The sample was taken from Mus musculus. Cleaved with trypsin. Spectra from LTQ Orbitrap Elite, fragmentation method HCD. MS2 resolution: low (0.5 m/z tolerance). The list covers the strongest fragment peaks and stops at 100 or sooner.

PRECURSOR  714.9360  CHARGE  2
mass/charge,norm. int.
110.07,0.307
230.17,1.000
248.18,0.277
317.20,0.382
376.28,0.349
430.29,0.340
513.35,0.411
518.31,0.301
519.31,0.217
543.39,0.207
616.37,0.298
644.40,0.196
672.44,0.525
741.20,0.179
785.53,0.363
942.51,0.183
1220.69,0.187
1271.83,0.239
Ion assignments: 376.28 = y1 +K(tmt) | 513.35 = y2 +H | 644.40 = y3 +M | 317.20 = b1 +(tmt)-S | 430.29 = b2 +I | 543.39 = b3 +L | 672.44 = b4 +E | 785.53 = b5 +I | 110.07 = imm H
Best hit: (tmt)-SILEIMHK(tmt) [99%]
Modifications: a TMT 6/10/11-plex tag on the N-terminus and a TMT 6/10/11-plex tag on K8
Formula: C59[13C]8H115N13[15N]2O16S
Precursor mass error: -0.1 ppm
Backbone bonds with an ion: 7 of 7
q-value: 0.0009
From protein: Insulin-like growth factor 2 mRNA-binding protein 3 (Igf2bp3, Q9CPN8)
Neutral mass: 1427.857 Da